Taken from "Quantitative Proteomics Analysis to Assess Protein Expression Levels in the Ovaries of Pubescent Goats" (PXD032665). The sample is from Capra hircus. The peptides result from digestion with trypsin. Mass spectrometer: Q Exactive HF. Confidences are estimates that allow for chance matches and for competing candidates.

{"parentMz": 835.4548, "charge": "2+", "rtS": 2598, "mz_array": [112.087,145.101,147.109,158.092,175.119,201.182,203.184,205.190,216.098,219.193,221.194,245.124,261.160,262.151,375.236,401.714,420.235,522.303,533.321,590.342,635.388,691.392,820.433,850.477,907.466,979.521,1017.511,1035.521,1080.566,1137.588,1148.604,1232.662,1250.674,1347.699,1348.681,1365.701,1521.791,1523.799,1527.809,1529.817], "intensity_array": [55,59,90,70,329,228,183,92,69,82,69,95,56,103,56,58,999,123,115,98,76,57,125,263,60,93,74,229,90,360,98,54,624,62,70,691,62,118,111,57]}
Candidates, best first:
- [iTRAQ8plex]-DLGTESQIFISR: 0.99
Chemical formula: C66[13C]7H120N19[15N]O24
Theoretical neutral mass: 1668.8990 Da
Error: -2.3 ppm
Explained intensity: 68%
Bonds covered: 11 of 11
Source protein: Rab GDP dissociation inhibitor (GDI2, A0A452G6U5)
Taxon: Capra hircus
Measured neutral mass: 1668.895 Da
Order not shown by the fragments: none
Peak annotations:
* 112.09 = immonium R-NH3
* 158.09 = y1-NH3
* 175.12 = y1
* 216.10 = internal SQ
* 245.12 = y2-NH3
* 261.16 = internal IF
* 262.15 = y2
* 375.24 = y3
* 420.24 = b1
* 522.30 = y4
* 533.32 = b2
* 590.34 = b3
* 635.39 = y5
* 691.39 = b4
* 820.43 = b5
* 850.48 = y7
* 907.47 = b6
* 979.52 = y8
* 1017.51 = b7-H2O
* 1035.52 = b7
* 1080.57 = y9
* 1137.59 = y10
* 1148.60 = b8
* 1232.66 = y11-H2O
* 1250.67 = y11